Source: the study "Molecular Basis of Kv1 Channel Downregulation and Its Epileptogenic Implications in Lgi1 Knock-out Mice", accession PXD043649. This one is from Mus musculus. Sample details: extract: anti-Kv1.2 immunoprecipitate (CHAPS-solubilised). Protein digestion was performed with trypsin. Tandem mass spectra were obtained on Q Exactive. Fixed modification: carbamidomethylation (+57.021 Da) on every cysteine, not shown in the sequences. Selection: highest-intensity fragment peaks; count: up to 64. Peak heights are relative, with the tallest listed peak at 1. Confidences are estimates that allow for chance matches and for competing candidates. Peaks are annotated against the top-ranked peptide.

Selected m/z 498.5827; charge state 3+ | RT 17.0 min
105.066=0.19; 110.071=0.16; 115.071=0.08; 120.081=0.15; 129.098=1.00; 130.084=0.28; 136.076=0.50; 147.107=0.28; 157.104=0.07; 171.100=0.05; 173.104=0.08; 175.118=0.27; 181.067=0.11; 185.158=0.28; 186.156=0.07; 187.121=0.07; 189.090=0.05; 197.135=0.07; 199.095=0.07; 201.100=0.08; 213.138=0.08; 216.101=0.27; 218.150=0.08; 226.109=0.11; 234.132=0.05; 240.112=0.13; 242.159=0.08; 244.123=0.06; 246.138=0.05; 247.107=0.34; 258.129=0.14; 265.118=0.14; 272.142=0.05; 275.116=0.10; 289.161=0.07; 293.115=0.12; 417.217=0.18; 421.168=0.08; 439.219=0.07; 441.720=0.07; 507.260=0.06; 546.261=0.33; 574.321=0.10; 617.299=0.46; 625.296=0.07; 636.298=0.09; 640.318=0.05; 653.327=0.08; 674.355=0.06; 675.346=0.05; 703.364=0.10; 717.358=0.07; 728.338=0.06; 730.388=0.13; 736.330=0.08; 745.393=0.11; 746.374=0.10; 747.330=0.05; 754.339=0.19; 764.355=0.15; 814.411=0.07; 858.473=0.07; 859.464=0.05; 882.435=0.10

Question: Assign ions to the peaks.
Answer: 175.12 is y1 | 289.16 is y2 | 417.22 is y3 | 546.26 is y4 | 617.30 is y5 | 730.39 is y6 | 675.35 is y11++ | 764.36 is b7 | 439.22 is b8++ | 265.12 is y4-NH3++ | 747.33 is b7-NH3

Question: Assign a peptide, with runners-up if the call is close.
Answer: GSKMSCLLAEQNR
Confidence: 0.99
Also possible: none

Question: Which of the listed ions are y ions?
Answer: y1, y2, y3, y4, y5, y6 and y11.